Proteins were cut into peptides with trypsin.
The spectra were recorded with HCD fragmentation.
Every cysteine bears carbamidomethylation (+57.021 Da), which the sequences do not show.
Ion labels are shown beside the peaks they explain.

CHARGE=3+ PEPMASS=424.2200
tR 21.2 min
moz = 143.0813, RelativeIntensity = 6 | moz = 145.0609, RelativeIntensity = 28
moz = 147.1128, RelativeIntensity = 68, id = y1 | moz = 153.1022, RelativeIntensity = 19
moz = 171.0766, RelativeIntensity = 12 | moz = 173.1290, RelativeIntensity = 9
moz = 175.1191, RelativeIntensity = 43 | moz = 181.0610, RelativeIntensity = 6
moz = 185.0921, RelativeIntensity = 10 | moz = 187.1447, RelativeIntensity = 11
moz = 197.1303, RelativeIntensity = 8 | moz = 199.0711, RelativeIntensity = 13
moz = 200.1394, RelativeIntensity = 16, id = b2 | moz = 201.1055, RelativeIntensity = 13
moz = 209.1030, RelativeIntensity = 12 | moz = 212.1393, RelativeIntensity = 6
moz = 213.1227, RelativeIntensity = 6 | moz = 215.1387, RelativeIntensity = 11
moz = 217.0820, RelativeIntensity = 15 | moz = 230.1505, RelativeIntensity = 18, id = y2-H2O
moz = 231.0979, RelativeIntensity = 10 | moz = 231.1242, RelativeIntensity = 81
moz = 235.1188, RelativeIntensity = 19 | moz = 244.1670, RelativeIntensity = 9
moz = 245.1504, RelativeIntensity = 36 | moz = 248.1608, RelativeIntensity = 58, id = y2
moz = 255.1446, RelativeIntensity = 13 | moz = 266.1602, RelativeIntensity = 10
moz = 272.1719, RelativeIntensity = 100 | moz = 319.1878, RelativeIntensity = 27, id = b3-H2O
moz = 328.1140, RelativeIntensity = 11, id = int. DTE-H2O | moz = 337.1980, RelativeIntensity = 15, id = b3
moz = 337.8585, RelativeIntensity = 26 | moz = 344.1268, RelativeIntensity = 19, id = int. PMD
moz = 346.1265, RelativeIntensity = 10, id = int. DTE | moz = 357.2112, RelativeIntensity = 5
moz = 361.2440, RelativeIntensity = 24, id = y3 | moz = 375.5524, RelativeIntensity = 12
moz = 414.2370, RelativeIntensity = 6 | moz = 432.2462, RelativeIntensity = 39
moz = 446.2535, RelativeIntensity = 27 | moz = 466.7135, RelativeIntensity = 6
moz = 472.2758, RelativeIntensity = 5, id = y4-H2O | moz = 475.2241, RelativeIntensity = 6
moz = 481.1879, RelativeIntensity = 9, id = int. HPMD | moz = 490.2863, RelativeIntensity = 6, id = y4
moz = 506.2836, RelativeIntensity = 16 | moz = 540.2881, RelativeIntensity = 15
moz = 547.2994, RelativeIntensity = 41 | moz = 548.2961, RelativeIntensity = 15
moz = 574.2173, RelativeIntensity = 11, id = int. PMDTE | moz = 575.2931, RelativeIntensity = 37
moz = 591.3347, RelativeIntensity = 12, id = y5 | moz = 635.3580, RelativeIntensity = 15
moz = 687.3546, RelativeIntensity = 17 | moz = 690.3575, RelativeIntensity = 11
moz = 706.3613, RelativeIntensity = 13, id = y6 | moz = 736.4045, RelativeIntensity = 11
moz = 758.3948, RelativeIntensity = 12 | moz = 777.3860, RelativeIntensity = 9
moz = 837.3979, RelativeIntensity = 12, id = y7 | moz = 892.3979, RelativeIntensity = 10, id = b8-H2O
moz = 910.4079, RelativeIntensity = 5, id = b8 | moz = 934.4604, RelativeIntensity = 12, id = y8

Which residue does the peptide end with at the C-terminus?
Lysine, symbol K.

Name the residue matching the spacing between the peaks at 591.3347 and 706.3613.
Difference 115.0266, in line with aspartate (D) (residue mass 115.0269).

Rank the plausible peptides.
{"AKHPMDTEITK": 0.99}

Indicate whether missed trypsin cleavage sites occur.
Missed sites: 1, after K2.

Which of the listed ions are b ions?
b2, b3 and b8.

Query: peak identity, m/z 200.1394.
The annotation at m/z 200.1394 is b2, which stands for the first 2 residues (AK), charge 1+.